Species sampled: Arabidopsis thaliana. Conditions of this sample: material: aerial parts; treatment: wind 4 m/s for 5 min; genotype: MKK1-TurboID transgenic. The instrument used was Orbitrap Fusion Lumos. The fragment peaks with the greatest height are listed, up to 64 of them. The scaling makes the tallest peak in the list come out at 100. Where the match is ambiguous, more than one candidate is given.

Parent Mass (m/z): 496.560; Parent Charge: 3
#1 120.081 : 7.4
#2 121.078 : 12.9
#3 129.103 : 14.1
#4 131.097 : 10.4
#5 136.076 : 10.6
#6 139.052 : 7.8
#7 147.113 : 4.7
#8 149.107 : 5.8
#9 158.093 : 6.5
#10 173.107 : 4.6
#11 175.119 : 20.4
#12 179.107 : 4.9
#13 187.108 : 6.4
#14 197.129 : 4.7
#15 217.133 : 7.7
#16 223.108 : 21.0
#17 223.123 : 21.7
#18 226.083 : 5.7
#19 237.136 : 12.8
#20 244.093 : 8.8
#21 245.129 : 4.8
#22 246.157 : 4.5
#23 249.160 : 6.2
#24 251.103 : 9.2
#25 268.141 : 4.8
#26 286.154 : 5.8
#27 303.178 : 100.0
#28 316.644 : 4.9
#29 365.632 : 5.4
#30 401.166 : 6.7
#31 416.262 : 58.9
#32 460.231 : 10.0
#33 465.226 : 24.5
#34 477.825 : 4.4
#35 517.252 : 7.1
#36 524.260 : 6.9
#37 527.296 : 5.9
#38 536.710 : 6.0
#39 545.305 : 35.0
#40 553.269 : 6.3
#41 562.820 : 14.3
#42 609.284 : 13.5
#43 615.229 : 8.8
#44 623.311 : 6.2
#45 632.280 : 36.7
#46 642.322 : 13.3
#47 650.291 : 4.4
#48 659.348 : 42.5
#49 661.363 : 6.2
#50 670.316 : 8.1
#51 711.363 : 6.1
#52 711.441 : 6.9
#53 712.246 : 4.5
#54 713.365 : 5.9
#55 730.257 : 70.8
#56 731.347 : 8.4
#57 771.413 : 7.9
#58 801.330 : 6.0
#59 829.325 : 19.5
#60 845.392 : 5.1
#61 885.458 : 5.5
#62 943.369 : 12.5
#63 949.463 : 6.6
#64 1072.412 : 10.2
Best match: S(+79.97)RSFGDVNEIGAR
Confidence: 50%
Also possible: SRS(+79.97)FGDVNEIGAR, probability 45%
Organism: Arabidopsis thaliana
Peak annotations (top candidate): 120.081 [imm. F], 158.093 [y1-17], 175.119 [y1], 226.083 [int NE-18], 244.093 [int NE], 246.157 [y2], 286.154 [y3-17], 303.178 [y3], 316.644 [b6-98^2+], 365.632 [b6^2+], 416.262 [y4], 460.231 [b4-98], 517.252 [b5-98], 527.296 [y5-18], 536.710 [b9^2+], 545.305 [y5], 615.229 [b5], 632.280 [b6-98], 642.322 [y6-17], 659.348 [y6], 712.246 [b6-18], 730.257 [b6], 731.347 [b7-98], 801.330 [a7], 829.325 [b7], 845.392 [b8-98], 943.369 [b8], 1072.412 [b9]